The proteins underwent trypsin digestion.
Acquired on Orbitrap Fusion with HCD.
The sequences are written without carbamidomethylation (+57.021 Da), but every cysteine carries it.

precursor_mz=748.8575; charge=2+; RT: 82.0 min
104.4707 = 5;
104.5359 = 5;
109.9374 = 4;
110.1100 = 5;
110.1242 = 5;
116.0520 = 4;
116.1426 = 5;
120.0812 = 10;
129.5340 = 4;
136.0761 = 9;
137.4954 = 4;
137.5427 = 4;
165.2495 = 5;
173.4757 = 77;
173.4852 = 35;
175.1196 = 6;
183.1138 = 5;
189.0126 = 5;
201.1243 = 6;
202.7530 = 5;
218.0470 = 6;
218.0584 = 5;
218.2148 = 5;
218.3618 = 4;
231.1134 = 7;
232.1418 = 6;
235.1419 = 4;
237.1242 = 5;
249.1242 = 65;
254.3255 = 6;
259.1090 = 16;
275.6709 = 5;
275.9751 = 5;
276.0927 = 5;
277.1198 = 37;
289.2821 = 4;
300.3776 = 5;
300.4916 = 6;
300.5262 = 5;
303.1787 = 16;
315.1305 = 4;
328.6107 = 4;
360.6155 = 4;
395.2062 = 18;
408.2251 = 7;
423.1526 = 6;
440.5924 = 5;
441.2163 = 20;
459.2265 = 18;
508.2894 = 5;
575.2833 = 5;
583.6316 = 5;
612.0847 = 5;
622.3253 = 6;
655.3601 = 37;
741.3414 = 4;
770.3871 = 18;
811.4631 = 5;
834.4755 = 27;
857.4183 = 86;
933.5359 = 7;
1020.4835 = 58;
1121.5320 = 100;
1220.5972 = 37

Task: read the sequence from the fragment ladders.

With m/z 748.8575 and charge 2+, the precursor has a neutral mass of 1495.700 Da.

For the y series, read from the C-terminus and start from water plus a proton (19.018):
y1 175.1196: +156.1018 = R
y2 232.1418: +57.0222 = G
y3 395.2062: +163.0644 = Y
y4 508.2894: +113.0832 = L/I
y5 655.3601: +147.0707 = F
y6 770.3871: +115.0270 = D
y7 857.4183: +87.0312 = S
y8 1020.4835: +163.0652 = Y
y9 1121.5320: +101.0485 = T
y10 1220.5972: +99.0652 = V
The whole peptide (MH+) lies 276.11 above the last y ion, matching maybe E + F; order not shown

Together the steps give [276.11 Da]VTYSDFLYGR, with each open stretch written as its mass. I and L are not distinguished.

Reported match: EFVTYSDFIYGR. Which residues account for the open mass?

276.11: EF, 276.111 by calculation
Peptide mass: 1495.698 Da (calculated).

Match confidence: 0.99
Peak identities: 1121.5320 -> y9; 857.4183 -> y7; 249.1242 -> a2; 1020.4835 -> y8; 277.1198 -> b2; 1220.5972 -> y10; 655.3601 -> y5; 770.3871 -> y6; 459.2265 -> b4-H2O; 395.2062 -> y3; 259.1090 -> b2-H2O; 120.0812 -> imm(F); 136.0761 -> imm(Y); 232.1418 -> y2; 175.1196 -> y1; 201.1243 -> int. VT; 508.2894 -> y4; 183.1138 -> int. VT-H2O